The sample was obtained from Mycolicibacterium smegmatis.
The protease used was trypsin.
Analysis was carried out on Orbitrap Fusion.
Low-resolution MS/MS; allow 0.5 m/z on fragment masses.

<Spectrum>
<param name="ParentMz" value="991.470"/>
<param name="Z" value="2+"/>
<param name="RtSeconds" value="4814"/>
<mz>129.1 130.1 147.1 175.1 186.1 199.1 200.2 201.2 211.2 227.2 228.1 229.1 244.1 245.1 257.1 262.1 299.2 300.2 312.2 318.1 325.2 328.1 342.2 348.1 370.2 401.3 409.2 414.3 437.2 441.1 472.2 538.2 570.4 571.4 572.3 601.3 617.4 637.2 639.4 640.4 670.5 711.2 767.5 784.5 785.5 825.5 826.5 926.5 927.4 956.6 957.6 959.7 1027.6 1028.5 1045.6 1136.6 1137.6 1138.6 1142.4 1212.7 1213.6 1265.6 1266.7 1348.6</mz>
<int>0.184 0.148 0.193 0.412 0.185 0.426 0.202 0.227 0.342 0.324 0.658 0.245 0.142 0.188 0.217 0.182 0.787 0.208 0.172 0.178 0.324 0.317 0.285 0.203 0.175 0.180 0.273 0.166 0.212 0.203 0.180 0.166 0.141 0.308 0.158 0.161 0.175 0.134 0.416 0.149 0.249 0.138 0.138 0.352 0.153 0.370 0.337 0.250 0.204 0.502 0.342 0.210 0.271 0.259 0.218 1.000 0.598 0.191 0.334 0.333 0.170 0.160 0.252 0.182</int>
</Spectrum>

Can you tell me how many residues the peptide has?
Residue count: 17.

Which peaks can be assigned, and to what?
175.1 y1
262.1 y2
409.2 y3
538.2 y4
639.4 y5
825.5 y6
926.5 y7
1136.6 y9
1265.6 y10
228.1 b2
299.2 b3
370.2 b4
570.4 b6
244.1 y2-H2O
245.1 y2-NH3
211.2 b2-NH3
342.2 a4
640.4 y5 M+1
1137.6 y9 M+1

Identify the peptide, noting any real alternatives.
LNAAAEM(+15.99)EPITWTEFSR (very high, 99%)